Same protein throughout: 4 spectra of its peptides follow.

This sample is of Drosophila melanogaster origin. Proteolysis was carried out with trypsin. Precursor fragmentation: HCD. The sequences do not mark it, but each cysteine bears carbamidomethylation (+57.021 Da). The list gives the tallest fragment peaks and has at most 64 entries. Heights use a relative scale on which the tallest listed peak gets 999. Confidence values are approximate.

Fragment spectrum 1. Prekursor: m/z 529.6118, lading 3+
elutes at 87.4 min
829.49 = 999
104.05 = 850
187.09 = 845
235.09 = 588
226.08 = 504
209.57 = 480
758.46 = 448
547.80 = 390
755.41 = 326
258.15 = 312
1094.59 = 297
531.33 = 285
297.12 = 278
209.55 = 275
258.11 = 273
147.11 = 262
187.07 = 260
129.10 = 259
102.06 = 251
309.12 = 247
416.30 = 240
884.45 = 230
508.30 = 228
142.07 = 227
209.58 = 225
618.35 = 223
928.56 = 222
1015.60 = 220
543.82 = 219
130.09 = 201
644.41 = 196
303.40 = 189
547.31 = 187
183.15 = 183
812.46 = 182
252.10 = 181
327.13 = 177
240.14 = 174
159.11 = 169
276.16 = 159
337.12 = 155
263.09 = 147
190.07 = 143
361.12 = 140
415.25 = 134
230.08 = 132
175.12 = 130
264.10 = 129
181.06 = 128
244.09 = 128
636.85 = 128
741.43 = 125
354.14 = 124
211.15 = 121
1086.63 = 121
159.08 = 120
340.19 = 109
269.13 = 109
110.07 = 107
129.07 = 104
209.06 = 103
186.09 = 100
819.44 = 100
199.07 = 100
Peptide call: ENAGEASVANLDKLR [99%]
Peaks accounted for:
829.49: y_7
226.08: b_2-H2O
758.46: y_6
258.15: int(ASV)
531.33: y_4
297.12: b_3-H2O
258.11: int(AGE)
102.06: a_1
416.30: y_3
508.30: y_9 2+
928.56: y_8
1015.60: y_9
543.82: y_10 2+
644.41: y_5
812.46: y_7-NH3
240.14: int(ASV-H2O)
415.25: y_7 2+
175.12: y_1
244.09: b_2
636.85: y_12 2+
741.43: y_6-NH3
354.14: b_4-H2O
1086.63: y_10
Likely interfering peptide: MMNDPLEHATGIEK (3+, m/z 529.25): y_1 147.11, b_2 263.09, y_2 276.16, y_5 547.31, y_6 618.35, y_7 755.41, y_8 884.45, y_10 1094.59

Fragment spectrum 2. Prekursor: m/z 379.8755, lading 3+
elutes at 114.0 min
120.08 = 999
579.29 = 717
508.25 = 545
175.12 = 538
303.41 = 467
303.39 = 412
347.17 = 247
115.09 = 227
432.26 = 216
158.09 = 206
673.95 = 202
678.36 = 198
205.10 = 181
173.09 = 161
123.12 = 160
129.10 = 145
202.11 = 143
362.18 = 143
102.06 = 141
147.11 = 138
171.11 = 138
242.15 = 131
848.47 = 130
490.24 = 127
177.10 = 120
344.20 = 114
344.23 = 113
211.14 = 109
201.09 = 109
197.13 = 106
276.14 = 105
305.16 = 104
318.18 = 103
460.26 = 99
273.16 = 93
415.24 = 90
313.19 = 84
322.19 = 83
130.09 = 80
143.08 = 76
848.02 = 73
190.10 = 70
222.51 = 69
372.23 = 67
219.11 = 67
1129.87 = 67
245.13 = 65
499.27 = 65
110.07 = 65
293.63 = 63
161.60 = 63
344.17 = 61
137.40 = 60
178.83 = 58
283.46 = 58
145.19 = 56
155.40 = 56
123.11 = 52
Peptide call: AAFGLVAEGFR [99%]
Peaks accounted for:
120.08: Imm-F
579.29: y_5
508.25: y_4
175.12: y_1
347.17: b_4
115.09: a_2
432.26: a_5
158.09: y_1-NH3
678.36: y_6
205.10: int(FG)
173.09: int(AE-CO)
362.18: y_3-NH3
102.06: Imm-E
171.11: int(GL)
848.47: y_8
490.24: y_4-H2O
177.10: int(FG-CO)
201.09: int(AE)
276.14: int(AFG)
305.16: y_2-NH3
318.18: int(FGL)
460.26: b_5
322.19: y_2
143.08: b_2
219.11: int(AF)
161.60: y_2 2+

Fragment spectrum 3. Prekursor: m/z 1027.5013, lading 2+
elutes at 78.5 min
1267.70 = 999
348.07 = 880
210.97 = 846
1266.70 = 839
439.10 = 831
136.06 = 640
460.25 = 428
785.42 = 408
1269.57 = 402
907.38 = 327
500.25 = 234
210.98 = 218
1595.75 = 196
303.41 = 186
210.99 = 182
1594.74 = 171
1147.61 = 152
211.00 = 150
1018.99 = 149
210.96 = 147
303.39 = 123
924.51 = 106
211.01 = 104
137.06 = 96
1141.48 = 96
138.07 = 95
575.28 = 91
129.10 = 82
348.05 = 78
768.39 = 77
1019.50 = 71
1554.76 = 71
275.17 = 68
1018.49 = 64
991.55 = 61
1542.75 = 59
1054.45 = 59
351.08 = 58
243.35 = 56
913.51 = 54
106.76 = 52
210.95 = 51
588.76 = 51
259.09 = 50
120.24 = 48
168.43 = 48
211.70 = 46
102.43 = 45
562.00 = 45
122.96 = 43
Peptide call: VREDEYDFSKPLDGQQK [99%]
Peaks accounted for:
460.25: y_4
785.42: y_7
1269.57: b_10
907.38: b_7
500.25: b_4
1595.75: b_13 13C
1594.74: b_13
1147.61: y_10
1018.99: precursor-NH3 2+
1141.48: b_9
575.28: y_5
129.10: y_1-H2O
768.39: y_7-NH3
1554.76: y_13
275.17: y_2
1018.49: precursor-H2O 2+
1054.45: b_8
913.51: y_8

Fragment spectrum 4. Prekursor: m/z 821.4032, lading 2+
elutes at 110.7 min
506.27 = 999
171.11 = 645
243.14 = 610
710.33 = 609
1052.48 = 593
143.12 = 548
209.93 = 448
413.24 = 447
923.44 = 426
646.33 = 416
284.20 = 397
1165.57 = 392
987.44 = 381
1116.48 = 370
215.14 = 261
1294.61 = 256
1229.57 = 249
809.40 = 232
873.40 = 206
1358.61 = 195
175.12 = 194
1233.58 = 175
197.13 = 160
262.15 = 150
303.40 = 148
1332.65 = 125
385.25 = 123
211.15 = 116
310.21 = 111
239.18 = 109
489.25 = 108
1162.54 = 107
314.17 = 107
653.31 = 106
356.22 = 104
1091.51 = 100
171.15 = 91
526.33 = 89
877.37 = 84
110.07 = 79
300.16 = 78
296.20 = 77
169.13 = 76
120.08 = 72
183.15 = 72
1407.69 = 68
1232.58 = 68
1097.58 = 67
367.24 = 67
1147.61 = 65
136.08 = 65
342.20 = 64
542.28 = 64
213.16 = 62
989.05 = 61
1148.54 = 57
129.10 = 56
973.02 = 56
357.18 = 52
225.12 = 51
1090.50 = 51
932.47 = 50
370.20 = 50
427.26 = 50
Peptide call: AVIELENYGM(+15.99)PFSR [99%]
Peaks accounted for:
506.27: y_4
171.11: b_2
243.14: int(IE)
710.33: y_6
1052.48: y_9-CH4SO
143.12: a_2
413.24: b_4
923.44: y_8-CH4SO
646.33: y_6-CH4SO
284.20: b_3
1165.57: y_10-CH4SO
987.44: y_8
1116.48: y_9
215.14: int(IE-CO)
1294.61: y_11-CH4SO
1229.57: y_10
809.40: y_7-CH4SO
873.40: y_7
1358.61: y_11
175.12: y_1
1233.58: b_11
262.15: y_2
385.25: a_4
489.25: y_4-NH3
653.31: y_5
356.22: int(IEL)
526.33: b_5
120.08: Imm-F
1407.69: y_12-CH4SO
136.08: Imm-Y
342.20: int(VIE)
213.16: int(VI)
357.18: int(LEN)
225.12: int(IE-H2O)
932.47: b_8

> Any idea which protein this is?
Succinate dehydrogenase [ubiquinone] flavoprotein subunit, mitochondrial (SdhA, Q94523).

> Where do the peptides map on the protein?
AAFGLVAEGFR (73-83), AVIELENYGMPFSR (146-159), ENAGEASVANLDKLR (484-498), VREDEYDFSKPLDGQQK (597-613).

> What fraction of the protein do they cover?
The sequence coverage is 57 of 661 residues, equal to 9%.